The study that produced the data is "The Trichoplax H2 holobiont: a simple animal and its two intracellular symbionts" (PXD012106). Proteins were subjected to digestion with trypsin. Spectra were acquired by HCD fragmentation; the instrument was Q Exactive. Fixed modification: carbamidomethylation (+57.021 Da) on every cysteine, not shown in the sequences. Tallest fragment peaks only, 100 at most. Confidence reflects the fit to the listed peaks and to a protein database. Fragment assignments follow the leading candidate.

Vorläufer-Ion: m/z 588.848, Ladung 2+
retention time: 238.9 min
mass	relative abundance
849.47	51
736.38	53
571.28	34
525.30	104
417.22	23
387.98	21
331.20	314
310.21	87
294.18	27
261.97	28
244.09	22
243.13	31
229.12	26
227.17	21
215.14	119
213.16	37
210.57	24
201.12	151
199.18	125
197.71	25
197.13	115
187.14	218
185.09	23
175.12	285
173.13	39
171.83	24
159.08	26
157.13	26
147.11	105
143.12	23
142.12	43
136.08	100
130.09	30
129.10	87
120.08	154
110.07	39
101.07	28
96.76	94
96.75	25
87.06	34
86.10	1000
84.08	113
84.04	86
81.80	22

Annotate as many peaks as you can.
y(1) = 147.11 | y(3) = 331.20 | y(6) = 736.38 | y(7) = 849.47 | b(2) = 215.14 | y(1)-H2O = 129.10 | y(1)-NH3 = 130.09 | b(2)-H2O = 197.13 | b(3)-H2O = 310.21 | a(2) = 187.14 | int. PS = 185.09 | int. IL-CO = 199.18 | int. IL = 227.17 | int. LE = 243.13 | immonium E-H2O = 84.04 | immonium K-NH3 = 84.08 | immonium L/I = 86.10 | immonium Y = 136.08

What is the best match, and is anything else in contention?
ITILEYIPSK [high]